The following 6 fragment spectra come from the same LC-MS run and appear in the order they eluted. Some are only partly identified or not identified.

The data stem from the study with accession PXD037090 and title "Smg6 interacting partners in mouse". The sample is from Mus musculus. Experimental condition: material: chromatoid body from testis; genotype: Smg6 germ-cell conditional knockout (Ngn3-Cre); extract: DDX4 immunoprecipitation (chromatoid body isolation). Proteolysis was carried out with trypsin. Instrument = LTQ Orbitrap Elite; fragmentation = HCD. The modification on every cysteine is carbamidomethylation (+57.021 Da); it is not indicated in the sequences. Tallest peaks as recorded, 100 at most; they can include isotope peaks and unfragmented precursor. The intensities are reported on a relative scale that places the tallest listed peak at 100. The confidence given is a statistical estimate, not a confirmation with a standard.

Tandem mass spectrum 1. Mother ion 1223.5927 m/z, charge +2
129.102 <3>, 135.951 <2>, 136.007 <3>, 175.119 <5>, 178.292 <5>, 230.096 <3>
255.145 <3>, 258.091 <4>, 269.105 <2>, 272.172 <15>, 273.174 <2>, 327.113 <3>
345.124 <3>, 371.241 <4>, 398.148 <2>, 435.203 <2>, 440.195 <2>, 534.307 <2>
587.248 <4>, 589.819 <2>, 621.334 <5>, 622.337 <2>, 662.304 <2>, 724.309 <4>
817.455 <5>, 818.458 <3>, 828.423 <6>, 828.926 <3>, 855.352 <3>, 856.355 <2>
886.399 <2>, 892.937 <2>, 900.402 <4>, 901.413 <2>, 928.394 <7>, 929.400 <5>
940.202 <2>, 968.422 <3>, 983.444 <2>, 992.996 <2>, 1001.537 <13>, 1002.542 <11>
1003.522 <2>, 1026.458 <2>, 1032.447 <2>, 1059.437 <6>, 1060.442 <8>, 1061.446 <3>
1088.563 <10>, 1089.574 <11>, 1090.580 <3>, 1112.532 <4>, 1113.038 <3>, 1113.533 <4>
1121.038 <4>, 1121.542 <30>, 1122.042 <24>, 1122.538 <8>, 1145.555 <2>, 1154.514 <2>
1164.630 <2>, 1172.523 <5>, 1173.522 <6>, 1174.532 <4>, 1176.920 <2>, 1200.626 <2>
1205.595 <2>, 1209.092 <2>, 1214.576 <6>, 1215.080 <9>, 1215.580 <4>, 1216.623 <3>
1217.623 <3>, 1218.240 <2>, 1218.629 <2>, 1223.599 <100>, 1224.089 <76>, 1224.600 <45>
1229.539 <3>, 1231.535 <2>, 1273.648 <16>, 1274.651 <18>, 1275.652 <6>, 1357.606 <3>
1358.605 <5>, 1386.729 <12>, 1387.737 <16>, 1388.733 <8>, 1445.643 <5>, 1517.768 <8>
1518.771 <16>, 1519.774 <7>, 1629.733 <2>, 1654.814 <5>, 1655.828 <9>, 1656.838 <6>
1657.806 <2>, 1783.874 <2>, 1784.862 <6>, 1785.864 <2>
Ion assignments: 175.119 -> y(1), 255.145 -> y(2)-NH3, 272.172 -> y(2), 273.174 -> y(2) M+1, 327.113 -> internal PCS-H2O, 345.124 -> internal PCS, 371.241 -> y(3), 398.148 -> internal EHM, 534.307 -> y(4), 587.248 -> internal PCSLE, 621.334 -> y(5), 622.337 -> y(5) M+1, 662.304 -> b(6), 724.309 -> internal PCSLEH, 817.455 -> y(7), 818.458 -> y(7) M+1, 900.402 -> a(8), 901.413 -> a(8) M+1, 928.394 -> b(8), 929.400 -> b(8) M+1, 1001.537 -> y(9), 1002.542 -> y(9) M+1, 1059.437 -> b(9), 1060.442 -> b(9) M+1, 1061.446 -> b(9) M+2, 1088.563 -> y(10), 1089.574 -> y(10) M+1, 1090.580 -> y(10) M+2, 1112.532 -> y(20)-NH3²⁺, 1113.038 -> y(20)-NH3²⁺ M+1, 1113.533 -> y(20)-NH3²⁺ M+2, 1121.038 -> y(20)²⁺, 1121.542 -> y(20)²⁺ M+1, 1122.042 -> y(20)²⁺ M+2, 1122.538 -> y(20)²⁺ M+3, 1154.514 -> b(10)-H2O, 1172.523 -> b(10), 1173.522 -> b(10) M+1, 1174.532 -> b(10) M+2, 1214.576 -> precursor-NH3²⁺, 1215.080 -> precursor-NH3²⁺ M+1, 1215.580 -> precursor-NH3²⁺ M+2, 1216.623 -> y(11), 1217.623 -> y(11) M+1, 1218.629 -> y(11) M+2, 1229.539 -> b(11), 1273.648 -> y(12), 1274.651 -> y(12) M+1, 1275.652 -> y(12) M+2, 1357.606 -> b(12), 1358.605 -> b(12) M+1, 1386.729 -> y(13), 1387.737 -> y(13) M+1, 1388.733 -> y(13) M+2, 1517.768 -> y(14), 1518.771 -> y(14) M+1, 1519.774 -> y(14) M+2, 1654.814 -> y(15), 1655.828 -> y(15) M+1, 1656.838 -> y(15) M+2, 1783.874 -> y(16)
Rank 1: GFPCSLEHMLGQSPSPVSYVPR selected as M+1
How sure: 0.98
Competing matches: n/a

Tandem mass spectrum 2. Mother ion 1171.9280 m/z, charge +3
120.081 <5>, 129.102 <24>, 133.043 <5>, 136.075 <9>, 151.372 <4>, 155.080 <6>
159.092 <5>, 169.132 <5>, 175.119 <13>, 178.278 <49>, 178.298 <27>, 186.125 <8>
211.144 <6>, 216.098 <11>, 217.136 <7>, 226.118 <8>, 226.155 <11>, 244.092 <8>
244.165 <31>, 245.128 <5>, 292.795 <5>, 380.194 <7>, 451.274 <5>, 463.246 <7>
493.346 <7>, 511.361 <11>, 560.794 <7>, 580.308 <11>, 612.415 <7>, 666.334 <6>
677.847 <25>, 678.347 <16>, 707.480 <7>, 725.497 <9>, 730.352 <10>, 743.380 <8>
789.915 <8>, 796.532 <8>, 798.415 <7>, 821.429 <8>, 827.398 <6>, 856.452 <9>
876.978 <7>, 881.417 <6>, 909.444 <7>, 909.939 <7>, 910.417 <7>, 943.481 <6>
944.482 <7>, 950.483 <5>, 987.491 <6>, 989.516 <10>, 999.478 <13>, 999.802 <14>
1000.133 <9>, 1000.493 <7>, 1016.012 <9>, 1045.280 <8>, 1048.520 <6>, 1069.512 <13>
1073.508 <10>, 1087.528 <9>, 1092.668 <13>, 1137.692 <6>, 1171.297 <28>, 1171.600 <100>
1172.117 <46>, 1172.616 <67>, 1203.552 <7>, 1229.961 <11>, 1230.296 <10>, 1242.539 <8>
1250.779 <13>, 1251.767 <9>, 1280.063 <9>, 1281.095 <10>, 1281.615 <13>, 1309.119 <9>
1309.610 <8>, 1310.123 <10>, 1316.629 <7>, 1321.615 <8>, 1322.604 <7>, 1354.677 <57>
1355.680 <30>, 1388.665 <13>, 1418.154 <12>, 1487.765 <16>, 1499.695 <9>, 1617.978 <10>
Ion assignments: 120.081 -> immonium F, 133.043 -> immonium C(cam), 159.092 -> immonium W, 175.119 -> y(1), 216.098 -> internal GSA, 380.194 -> internal LHE, 677.847 -> y(14)²⁺, 678.347 -> y(14)²⁺ M+1, 730.352 -> b(6), 789.915 -> y(16)-NH3²⁺, 798.415 -> y(16)²⁺, 821.429 -> y(9), 881.417 -> b(15)²⁺, 944.482 -> b(8), 950.483 -> y(10), 1069.512 -> y(11)-H2O, 1087.528 -> y(11), 1354.677 -> y(14), 1355.680 -> y(14) M+1
Rank 1: KSEQWATIEQLCSTVGVQLPGLHEFGAVGGSAR selected as M+1
How sure: 0.90
Competing matches: n/a
Protein match: Nuclear protein localization protein 4 homolog (Nploc4, P60670)
Protein positions: 545-577
Organism: Mus musculus

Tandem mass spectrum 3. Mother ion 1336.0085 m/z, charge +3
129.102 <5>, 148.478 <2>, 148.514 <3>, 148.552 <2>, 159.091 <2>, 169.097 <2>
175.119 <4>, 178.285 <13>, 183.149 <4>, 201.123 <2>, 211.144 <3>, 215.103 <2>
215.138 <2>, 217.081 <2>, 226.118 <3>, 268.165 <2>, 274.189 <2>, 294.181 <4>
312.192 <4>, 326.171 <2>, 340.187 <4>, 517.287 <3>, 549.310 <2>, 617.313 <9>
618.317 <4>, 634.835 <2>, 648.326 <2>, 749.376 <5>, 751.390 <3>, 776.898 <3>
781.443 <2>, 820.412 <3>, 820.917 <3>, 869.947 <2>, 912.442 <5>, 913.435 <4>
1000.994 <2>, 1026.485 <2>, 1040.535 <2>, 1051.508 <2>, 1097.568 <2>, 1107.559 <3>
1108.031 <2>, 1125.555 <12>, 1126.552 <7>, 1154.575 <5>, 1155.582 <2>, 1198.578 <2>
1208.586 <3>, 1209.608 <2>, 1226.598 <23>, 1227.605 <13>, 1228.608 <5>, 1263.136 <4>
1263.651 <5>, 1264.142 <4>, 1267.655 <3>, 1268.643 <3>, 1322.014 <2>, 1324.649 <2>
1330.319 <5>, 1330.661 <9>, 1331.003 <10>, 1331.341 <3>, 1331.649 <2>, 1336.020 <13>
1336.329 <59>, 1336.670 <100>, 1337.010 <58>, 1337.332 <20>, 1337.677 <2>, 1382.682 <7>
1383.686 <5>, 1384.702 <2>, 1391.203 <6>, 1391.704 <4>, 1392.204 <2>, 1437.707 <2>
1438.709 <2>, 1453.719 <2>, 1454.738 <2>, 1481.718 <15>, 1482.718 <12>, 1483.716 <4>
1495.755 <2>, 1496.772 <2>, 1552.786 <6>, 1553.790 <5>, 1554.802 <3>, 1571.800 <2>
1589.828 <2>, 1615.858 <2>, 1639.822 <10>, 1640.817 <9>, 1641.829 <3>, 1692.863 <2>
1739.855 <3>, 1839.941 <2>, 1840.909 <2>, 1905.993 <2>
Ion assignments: 175.119 -> y(1), 634.835 -> y(10)²⁺, 749.376 -> b(14)²⁺, 912.442 -> y(16)-NH3²⁺, 1097.568 -> b(10)-H2O, 1331.649 -> y(25)²⁺, 1382.682 -> b(13)-H2O, 1383.686 -> b(13)-H2O M+1, 1840.909 -> y(16)
Rank 1: TMTTRTVQPVPMGPDGLPVDASAVSNNYIQTLGRDFR selected as M+1
How sure: 0.55
Competing matches: n/a

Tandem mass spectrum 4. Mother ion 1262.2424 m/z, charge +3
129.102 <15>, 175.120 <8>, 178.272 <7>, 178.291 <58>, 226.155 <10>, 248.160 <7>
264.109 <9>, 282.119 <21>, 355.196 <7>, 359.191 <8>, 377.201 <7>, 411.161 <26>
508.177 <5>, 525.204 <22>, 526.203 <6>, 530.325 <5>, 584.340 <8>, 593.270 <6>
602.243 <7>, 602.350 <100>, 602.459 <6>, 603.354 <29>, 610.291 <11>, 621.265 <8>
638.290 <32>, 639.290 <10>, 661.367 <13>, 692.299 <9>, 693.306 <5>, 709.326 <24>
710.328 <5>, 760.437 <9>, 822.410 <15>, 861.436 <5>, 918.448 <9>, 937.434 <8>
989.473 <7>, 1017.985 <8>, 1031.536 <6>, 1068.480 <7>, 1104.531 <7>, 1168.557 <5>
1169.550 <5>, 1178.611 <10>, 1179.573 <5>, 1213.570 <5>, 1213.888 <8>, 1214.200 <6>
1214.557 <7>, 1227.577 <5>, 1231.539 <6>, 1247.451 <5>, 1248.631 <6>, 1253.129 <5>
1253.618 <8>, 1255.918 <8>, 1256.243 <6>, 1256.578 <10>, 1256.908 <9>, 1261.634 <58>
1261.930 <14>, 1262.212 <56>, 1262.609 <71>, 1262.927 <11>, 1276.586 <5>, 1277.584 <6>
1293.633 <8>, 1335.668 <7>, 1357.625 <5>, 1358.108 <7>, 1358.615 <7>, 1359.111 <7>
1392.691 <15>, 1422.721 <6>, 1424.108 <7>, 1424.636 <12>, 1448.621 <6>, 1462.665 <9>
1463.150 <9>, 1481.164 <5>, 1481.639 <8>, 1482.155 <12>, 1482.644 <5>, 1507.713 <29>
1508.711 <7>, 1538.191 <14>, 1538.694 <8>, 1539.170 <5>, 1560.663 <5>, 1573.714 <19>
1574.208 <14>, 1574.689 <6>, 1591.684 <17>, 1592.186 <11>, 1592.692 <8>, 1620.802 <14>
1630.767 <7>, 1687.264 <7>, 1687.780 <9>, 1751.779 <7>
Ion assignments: 129.102 -> y(1)-H2O, 226.155 -> internal PK, 248.160 -> y(2), 264.109 -> b(3)-H2O, 282.119 -> b(3), 355.196 -> internal PKE, 359.191 -> y(6)²⁺, 377.201 -> y(3), 411.161 -> b(4), 508.177 -> b(5)-NH3, 525.204 -> b(5), 584.340 -> y(5)-H2O, 602.350 -> y(5), 603.354 -> y(5) M+1, 610.291 -> a(6), 621.265 -> b(6)-NH3, 638.290 -> b(6), 639.290 -> b(6) M+1, 692.299 -> b(7)-NH3, 693.306 -> b(7)-NH3 M+1, 709.326 -> b(7), 710.328 -> b(7) M+1, 822.410 -> b(8), 861.436 -> y(8), 918.448 -> y(9), 937.434 -> b(9), 1031.536 -> y(10), 1068.480 -> b(10), 1168.557 -> y(20)²⁺, 1178.611 -> y(11), 1231.539 -> b(11), 1276.586 -> y(22)²⁺, 1293.633 -> y(12), 1358.108 -> y(23)²⁺, 1358.615 -> y(23)²⁺ M+1, 1359.111 -> y(23)²⁺ M+2, 1424.108 -> b(24)-H2O²⁺, 1424.636 -> b(24)-NH3²⁺, 1481.164 -> y(25)²⁺
Rank 1: SGHENLALDMYTDLCMFEYAKDFLGSGDPKETK selected as M+2
How sure: 0.99
Competing matches: n/a
Protein match: Intraflagellar transport protein 122 homolog (Ift122, Q6NWV3)
Protein positions: 657-689
Organism: Mus musculus

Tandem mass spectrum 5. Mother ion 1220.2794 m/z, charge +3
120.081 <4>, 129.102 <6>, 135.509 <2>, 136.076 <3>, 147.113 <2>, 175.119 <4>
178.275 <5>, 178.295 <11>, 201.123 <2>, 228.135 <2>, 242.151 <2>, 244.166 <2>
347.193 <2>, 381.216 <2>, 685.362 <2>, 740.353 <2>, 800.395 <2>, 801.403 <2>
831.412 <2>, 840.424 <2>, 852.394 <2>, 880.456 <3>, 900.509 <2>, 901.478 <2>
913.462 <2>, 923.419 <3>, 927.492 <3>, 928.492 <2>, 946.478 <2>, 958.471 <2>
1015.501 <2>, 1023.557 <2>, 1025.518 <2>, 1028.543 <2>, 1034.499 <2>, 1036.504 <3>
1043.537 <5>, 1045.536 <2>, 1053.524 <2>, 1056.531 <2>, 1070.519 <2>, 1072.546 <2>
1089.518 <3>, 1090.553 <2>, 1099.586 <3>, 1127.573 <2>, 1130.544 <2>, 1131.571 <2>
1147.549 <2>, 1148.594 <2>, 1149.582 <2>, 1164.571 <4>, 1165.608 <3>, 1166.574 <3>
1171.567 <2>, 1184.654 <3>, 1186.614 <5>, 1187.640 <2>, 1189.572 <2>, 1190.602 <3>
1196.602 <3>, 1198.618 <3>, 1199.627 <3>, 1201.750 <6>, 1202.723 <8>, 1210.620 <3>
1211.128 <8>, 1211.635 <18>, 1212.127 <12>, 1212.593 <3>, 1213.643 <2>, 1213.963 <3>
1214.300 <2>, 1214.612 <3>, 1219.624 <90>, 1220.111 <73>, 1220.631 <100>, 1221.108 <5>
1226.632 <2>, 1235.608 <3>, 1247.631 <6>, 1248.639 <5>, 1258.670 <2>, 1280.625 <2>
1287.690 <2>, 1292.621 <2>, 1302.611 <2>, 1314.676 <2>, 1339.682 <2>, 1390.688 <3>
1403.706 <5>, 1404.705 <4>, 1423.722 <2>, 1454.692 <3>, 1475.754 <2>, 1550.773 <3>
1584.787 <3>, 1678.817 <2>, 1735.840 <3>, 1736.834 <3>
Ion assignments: 120.081 -> immonium F, 129.102 -> y(1)-H2O, 136.076 -> immonium Y, 147.113 -> y(1), 347.193 -> y(3), 831.412 -> y(15)-NH3²⁺, 852.394 -> b(8), 923.419 -> b(9), 1025.518 -> y(9)-H2O, 1036.504 -> b(10), 1043.537 -> y(9), 1090.553 -> y(20)²⁺, 1147.549 -> b(11)-NH3, 1164.571 -> b(11), 1190.602 -> y(10), 1235.608 -> b(12), 1247.631 -> y(11), 1248.639 -> y(11) M+1, 1292.621 -> b(13), 1403.706 -> y(13), 1404.705 -> y(13) M+1, 1550.773 -> y(14), 1678.817 -> b(17), 1735.840 -> y(16), 1736.834 -> y(16) M+1
Rank 1: SGTKAFMEALQAGADISMIGQFGVGFYSAYLVAEK selected as M+1
How sure: 0.90
Competing matches: n/a

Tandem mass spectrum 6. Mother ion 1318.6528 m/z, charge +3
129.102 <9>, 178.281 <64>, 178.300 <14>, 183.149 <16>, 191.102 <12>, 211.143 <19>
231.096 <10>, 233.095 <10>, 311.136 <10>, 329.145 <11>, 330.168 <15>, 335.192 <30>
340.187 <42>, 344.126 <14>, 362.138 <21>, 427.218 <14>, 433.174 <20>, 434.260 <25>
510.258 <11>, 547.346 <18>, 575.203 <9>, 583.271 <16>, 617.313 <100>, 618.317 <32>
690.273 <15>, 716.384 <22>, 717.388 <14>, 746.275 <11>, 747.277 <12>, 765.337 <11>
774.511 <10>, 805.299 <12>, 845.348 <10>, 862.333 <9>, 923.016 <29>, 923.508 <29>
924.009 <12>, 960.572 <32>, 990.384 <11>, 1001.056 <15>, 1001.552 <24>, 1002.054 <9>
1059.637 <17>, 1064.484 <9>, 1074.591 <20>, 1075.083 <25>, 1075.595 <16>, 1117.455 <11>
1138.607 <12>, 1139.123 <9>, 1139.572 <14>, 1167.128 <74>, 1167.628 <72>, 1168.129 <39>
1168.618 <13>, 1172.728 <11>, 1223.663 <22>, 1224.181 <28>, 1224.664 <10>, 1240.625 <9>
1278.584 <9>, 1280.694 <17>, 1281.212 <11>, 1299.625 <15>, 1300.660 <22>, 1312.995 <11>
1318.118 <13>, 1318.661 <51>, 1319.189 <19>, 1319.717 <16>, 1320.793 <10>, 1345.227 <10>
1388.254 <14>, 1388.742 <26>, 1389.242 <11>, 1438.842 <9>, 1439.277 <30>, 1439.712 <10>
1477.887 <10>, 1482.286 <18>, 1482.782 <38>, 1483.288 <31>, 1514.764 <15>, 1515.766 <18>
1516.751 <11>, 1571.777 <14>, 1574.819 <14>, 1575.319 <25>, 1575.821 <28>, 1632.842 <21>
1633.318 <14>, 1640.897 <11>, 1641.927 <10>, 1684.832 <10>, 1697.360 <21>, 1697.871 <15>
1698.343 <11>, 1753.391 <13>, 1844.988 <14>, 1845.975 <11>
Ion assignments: 129.102 -> y(1)-H2O, 233.095 -> b(2), 311.136 -> internal EAQ-H2O, 329.145 -> internal EAQ, 330.168 -> internal SEL, 335.192 -> y(3), 344.126 -> b(3)-H2O, 362.138 -> b(3), 433.174 -> b(4), 434.260 -> y(4), 547.346 -> y(5), 690.273 -> b(6), 774.511 -> y(7), 805.299 -> b(7), 862.333 -> b(8), 923.016 -> y(17)²⁺, 960.572 -> y(9), 990.384 -> b(9), 1001.056 -> y(19)²⁺, 1001.552 -> y(19)²⁺ M+1, 1002.054 -> y(19)²⁺ M+2, 1059.637 -> y(10), 1074.591 -> y(20)²⁺, 1139.123 -> y(21)²⁺, 1172.728 -> y(11), 1224.181 -> y(23)²⁺, 1280.694 -> y(24)²⁺, 1312.995 -> precursor-NH3³⁺, 1345.227 -> y(25)²⁺, 1439.277 -> y(27)²⁺, 1477.887 -> y(14), 1482.782 -> y(28)²⁺, 1483.288 -> y(28)²⁺ M+1, 1632.842 -> y(31)²⁺, 1640.897 -> y(15), 1697.360 -> y(32)²⁺, 1697.871 -> y(32)²⁺ M+1, 1844.988 -> y(17)
Rank 1: MTEAQEDGQSTSELIGQ[+0.9840]FGVGFYSAFLVADKVIVTSK
How sure: 0.20
Competing matches: MTEAQEDGQ[+0.9840]STSELIGQFGVGFYSAFLVADKVIVTSK - 0.10; MTEAQEDGQSTSELIGQFGVGFYSAFLVADKVIVTSK selected as M+1 - 0.05